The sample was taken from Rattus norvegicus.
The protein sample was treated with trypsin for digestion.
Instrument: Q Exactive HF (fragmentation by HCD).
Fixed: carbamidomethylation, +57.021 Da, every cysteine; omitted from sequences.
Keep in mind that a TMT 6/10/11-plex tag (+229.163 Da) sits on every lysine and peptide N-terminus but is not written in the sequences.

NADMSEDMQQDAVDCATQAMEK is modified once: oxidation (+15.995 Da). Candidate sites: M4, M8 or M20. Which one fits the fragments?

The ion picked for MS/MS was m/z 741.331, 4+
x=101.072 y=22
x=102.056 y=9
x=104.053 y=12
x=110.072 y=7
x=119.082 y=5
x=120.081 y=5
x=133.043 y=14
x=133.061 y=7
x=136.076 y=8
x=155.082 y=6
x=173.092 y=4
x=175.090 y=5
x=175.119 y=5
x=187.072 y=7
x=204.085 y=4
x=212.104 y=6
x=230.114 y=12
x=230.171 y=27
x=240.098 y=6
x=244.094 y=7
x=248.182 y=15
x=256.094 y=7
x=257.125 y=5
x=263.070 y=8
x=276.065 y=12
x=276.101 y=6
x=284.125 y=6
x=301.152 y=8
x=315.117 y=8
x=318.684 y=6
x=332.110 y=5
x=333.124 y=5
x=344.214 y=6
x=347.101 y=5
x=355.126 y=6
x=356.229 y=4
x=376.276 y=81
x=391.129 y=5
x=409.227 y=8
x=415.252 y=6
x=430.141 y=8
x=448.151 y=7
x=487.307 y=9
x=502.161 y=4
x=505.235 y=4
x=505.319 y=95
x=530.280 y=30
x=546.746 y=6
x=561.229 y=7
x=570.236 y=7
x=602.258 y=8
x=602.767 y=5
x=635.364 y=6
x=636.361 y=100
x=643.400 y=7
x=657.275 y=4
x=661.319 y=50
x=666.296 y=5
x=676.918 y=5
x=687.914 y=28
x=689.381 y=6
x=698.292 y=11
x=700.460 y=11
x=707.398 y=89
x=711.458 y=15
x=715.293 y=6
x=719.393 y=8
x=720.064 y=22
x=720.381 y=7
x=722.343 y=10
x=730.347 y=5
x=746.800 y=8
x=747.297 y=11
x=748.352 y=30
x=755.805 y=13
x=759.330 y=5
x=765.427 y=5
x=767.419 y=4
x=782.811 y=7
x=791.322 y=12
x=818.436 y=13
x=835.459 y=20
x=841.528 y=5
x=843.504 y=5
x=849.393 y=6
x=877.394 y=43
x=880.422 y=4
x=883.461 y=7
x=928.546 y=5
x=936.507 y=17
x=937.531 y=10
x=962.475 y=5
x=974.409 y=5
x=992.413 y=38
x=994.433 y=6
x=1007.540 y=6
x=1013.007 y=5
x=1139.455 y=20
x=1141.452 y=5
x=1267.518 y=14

The modification must be on M8, not on M4, to fit b(4)+ at 661.319, b(6)+ at 877.394 and b(7)+ at 992.413. Putting the modification on M8 matches y(3)+ at 636.361, y(4)+ at 707.398 and y(5)+ at 835.459; putting it on M20 does not. The site is M8: NADMSEDM[+15.9949]QQDAVDCATQAMEK.

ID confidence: 99%
Fragment matches: y(3)+ (636.361) | y(2)+ (505.319) | y(4)+ (707.398) | y(1)+ (376.276) | b(4)+ (661.319) | b(6)+ (877.394) | b(7)+ (992.413) | b(5)+ (748.352) | b(3)+ (530.280) | cleaved tag (230.171) | Q immonium (101.072) | y(5)+ (835.459) | b(8)+ (1139.455) | y(6)+ (936.507) | b(9)+ (1267.518) | C(cam) immonium (133.043) | y(5)-NH3+ (818.436) | int. DC (276.065) | int. TQ (230.114) | M immonium (104.053) | y(2)-H2O+ (487.307) | E immonium (102.056) | int. DM[+15.9949] (263.070) | y(5)-H2O++ (409.227) | int. ATQ (301.152) | int. QD (244.094) | int. DCAT (448.151) | int. AD (187.072) | y(7)+ (1007.540) | y(4)-H2O+ (689.381) | int. M[+15.9949]Q (276.101) | y(3)++ (318.684) | int. AT-H2O (155.082) | b(1)+ (344.214) | b(2)+ (415.252) | int. TQ-H2O (212.104) | int. DM[+15.9949]Q (391.129) | b(5)-H2O+ (730.347) | int. SED (332.110) | int. QQ (257.125) | b(7)-H2O+ (974.409) | int. CAT (333.124) | int. DCA (347.101) | int. AT (173.092)